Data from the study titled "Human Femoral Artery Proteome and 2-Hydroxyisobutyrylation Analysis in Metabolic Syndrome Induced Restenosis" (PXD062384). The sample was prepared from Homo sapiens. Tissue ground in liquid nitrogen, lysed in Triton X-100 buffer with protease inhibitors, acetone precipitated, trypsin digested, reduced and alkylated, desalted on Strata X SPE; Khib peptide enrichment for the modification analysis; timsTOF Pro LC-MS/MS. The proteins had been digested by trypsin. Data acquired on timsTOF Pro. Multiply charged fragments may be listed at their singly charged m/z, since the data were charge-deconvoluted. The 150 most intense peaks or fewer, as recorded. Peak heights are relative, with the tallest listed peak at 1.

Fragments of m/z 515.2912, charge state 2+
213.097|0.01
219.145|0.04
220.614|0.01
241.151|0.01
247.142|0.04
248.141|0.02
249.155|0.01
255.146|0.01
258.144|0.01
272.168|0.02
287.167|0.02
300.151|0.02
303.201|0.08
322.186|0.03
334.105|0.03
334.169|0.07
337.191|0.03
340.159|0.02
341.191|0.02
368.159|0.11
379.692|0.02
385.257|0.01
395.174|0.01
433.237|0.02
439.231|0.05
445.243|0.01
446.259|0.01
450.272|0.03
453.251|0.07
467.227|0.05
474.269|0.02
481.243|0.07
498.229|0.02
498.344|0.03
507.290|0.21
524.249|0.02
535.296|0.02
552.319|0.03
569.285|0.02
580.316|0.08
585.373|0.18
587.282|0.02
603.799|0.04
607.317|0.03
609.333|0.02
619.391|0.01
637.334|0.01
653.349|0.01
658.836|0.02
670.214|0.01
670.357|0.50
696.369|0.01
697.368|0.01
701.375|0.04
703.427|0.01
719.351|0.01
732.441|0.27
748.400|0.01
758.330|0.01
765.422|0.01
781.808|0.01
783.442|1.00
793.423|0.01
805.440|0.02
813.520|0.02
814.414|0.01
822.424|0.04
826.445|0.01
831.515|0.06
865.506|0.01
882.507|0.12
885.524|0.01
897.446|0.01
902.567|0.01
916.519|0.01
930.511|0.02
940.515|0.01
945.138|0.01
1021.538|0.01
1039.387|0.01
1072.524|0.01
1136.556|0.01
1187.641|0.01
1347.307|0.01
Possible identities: {"FVLYGFVGK": "99%"}
Chemical formula: C53H76N10O11; Monoisotopic mass: 1028.5695 Da; Precursor mass error: -1.6 ppm; Intensity explained: 60%; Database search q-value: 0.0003; Stretches of unproven order: G8-K9
Peak assignments: 783.44 [y7]; 670.36 [y6]; 507.29 [y5]; 882.51 [y8]; 368.16 [YGF internal]; 303.20 [y3]; 580.32 [b5]; 481.24 [LYGF internal]; 467.23 [YGFV internal]; 219.15 [a2]; 247.14 [b2]; 450.27 [y4]; 552.32 [a5]; 433.24 [y4-NH3]; 826.45 [b7]